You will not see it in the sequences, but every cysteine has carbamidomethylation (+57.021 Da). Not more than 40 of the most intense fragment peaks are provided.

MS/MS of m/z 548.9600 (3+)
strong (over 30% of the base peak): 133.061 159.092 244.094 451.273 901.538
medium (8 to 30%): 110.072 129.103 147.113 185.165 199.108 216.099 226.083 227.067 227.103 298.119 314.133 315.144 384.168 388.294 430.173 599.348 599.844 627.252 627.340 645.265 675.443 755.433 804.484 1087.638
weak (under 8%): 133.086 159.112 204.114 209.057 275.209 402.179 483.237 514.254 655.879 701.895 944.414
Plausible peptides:
* DQWQSVPESTVLKK (99%)
Mods: none; Elemental formula: C73H117N19O24; Mass error: +3.8 ppm; Share of listed intensity explained: 78%; Bonds covered: 10 of 13; From protein: tRNA (guanine-N(7)-)-methyltransferase non-catalytic subunit WDR4 (WDR4, P57081); Species: Homo sapiens
Peak annotations: 129.103 y_1-H2O | 147.113 y_1 | 159.092 imm W | 199.108 int PE-CO | 216.099 a_2 | 226.083 b_2-H2O | 227.067 b_2-NH3 | 227.103 int PE | 244.094 b_2 | 275.209 y_2 | 314.133 int PES | 315.144 int QW | 388.294 y_3 | 402.179 a_3 | 430.173 b_3 | 451.273 y_8++ | 514.254 int PESTV | 599.348 y_11-H2O++ | 599.844 y_11-NH3++ | 627.252 b_5-H2O | 627.340 int PESTVL | 645.265 b_5 | 675.443 y_6 | 804.484 y_7 | 901.538 y_8 | 1087.638 y_10

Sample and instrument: Species: Homo sapiens. Fragmentation type: HCD.